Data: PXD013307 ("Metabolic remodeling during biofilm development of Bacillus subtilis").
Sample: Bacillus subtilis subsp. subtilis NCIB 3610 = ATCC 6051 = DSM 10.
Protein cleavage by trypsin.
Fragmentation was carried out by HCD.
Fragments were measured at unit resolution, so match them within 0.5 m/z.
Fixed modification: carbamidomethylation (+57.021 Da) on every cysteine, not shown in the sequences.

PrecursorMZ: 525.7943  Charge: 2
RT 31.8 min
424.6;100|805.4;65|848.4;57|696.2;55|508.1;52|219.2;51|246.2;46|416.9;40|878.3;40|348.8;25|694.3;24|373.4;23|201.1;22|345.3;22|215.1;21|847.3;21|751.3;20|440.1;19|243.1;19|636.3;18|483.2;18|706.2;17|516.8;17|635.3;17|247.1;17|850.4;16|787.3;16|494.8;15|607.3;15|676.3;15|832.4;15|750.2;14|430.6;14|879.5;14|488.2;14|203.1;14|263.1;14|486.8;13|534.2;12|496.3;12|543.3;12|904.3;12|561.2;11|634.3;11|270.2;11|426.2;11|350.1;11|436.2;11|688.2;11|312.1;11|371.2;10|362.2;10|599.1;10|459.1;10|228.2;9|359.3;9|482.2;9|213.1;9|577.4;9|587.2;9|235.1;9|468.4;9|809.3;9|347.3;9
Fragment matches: 246.2 (y2 +VK); 345.3 (y3 +V); 607.3 (y5 +VY); 694.3 (y6 +S); 850.4 (y8 +S[Dehydrated]S); 201.1 (b2 +SL); 270.2 (b3 +S[Dehydrated]); 543.3 (b6 +SSV); 706.2 (b7 +Y); 805.4 (b8 +V); 416.9 (y8-H2O++); 426.2 (b5-H2O); 516.8 (precursor-H2O++)
Top candidate: SLS[Dehydrated]SSVYVVK (confidence 40%); alternatively SLSS[Dehydrated]SVYVVK (confidence 30%); alternatively SLSSS[Dehydrated]VYVVK (confidence 15%)
The peaks do not settle the modification site.
Protein's organism: Bacillus subtilis